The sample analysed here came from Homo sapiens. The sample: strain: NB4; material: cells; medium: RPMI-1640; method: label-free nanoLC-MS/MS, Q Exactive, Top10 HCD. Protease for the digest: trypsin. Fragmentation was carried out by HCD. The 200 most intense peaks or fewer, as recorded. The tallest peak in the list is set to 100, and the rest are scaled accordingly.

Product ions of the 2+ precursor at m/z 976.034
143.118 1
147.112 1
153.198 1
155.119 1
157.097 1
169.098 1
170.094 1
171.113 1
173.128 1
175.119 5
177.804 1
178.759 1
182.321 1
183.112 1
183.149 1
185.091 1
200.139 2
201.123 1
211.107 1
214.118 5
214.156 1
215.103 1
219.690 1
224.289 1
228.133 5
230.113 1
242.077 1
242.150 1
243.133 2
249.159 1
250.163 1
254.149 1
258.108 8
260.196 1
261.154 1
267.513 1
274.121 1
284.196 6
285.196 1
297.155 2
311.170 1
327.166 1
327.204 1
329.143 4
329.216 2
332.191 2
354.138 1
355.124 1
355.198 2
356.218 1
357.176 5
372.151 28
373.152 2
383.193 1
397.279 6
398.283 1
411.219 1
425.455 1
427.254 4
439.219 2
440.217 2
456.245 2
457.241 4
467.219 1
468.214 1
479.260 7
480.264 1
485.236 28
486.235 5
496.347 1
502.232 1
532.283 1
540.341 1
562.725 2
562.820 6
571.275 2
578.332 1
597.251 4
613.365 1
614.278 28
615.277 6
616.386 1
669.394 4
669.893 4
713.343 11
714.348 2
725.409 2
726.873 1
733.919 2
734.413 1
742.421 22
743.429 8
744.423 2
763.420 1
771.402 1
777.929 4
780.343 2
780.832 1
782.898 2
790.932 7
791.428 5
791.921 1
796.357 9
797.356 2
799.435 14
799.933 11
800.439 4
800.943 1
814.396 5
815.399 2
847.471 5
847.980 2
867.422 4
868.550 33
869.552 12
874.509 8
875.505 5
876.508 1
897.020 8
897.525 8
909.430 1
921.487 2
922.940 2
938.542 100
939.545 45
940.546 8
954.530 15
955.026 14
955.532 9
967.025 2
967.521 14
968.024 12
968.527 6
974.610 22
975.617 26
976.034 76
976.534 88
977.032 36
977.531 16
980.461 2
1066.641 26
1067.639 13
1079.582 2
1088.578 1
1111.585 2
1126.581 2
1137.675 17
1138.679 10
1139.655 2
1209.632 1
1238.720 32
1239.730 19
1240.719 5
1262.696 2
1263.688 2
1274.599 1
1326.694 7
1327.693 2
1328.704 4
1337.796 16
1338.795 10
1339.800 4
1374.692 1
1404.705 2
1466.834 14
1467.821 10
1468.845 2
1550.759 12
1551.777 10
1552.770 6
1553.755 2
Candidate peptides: {"(+43.01)-DVNLEVTAKPVPLNSGVR": "very high"}
Mods: carbamylation on the N-terminus
Chemical formula: C84H143N25O28
Share of listed intensity explained: 67%
Protein match: N-myc-interactor (NMI, Q13287)
Residues: 130-147
Species: Homo sapiens
Measured neutral mass: 1950.053 Da
Order not shown by the fragments: P10-V11, P12-L13, N14-V17
Fragment ions:
GV internal	157.10
VT-CO internal	173.13
y1	175.12
VT-H2O internal	183.11
AK internal	200.14
VT internal	201.12
VN internal	214.12
NL internal	228.13
a2	230.11
LE internal	243.13
b2	258.11
VNL internal	327.20
b3-H2O	354.14
b3-NH3	355.12
NLE internal	357.18
b3	372.15
b3 M+1	373.15
VNLE internal	456.25
a4	457.24
b4	485.24
b4 M+1	486.24
y5	532.28
b5-NH3	597.25
b5	614.28
b5 M+1	615.28
y13^2	669.39
y13^2 M+1	669.89
b6	713.34
b6 M+1	714.35
y14-NH3^2	725.41
y14^2	733.92
y7	742.42
y7 M+1	743.43
b7	814.40
b7 M+1	815.40
b8-H2O	867.42
y17^2	897.02
y17^2 M+1	897.53
y9	938.54
y9 M+1	939.55
y9 M+2	940.55
p-H2O^2	967.03
p-NH3^2	967.52
p-NH3^2 M+1	968.02
p-NH3^2 M+2	968.53
p^2	976.03
p^2 M+1	976.53
p^2 M+2	977.03
p^2 M+3	977.53
y10	1066.64
y10 M+1	1067.64
y11	1137.68
y11 M+1	1138.68
y12	1238.72
y12 M+1	1239.73
y13	1337.80
y13 M+1	1338.80
y13 M+2	1339.80
y14	1466.83